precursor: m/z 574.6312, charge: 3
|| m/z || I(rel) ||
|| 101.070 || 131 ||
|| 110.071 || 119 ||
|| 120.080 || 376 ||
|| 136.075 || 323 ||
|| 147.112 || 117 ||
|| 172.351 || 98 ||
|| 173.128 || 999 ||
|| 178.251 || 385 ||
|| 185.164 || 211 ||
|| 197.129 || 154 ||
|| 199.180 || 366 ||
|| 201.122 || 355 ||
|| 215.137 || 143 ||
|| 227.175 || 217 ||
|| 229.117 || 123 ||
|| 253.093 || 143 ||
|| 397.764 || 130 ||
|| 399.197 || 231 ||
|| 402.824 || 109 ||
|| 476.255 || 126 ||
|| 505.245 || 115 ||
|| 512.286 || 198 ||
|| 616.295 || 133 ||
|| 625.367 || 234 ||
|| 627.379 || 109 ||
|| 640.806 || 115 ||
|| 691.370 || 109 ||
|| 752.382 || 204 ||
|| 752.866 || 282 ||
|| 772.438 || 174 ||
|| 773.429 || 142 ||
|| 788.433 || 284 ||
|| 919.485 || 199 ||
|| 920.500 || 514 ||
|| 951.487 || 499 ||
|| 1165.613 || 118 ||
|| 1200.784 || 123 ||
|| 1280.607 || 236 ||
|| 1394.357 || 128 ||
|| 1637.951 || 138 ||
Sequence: SLQIDDVYYLLHDK
Probability: 0.99
Modifications: none | Formula: C79H120N18O25 | Explained intensity: 60% | Bonds covered: 8 of 13 | Observed mass: 1720.872 Da
Peaks accounted for: y1 (147.112) | y3 (399.197) | y4 (512.286) | y5 (625.367) | y6 (788.433) | y7 (951.487) | y7(2+) (476.255) | y10 (1280.607) | y10(2+) (640.806) | b2 (201.122) | y12-H2O(2+) (752.382) | y12-NH3(2+) (752.866) | a2 (173.128) | int LL-CO (199.180) | int LL (227.175) | int ID (229.117) | int HD (253.093) | immonium Q (101.070) | immonium H (110.071) | immonium Y (136.075)

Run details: Recorded for this sample: organism: Saccharomyces cerevisiae. Proteins were digested with trypsin. The technique used to fragment the peptides was HCD.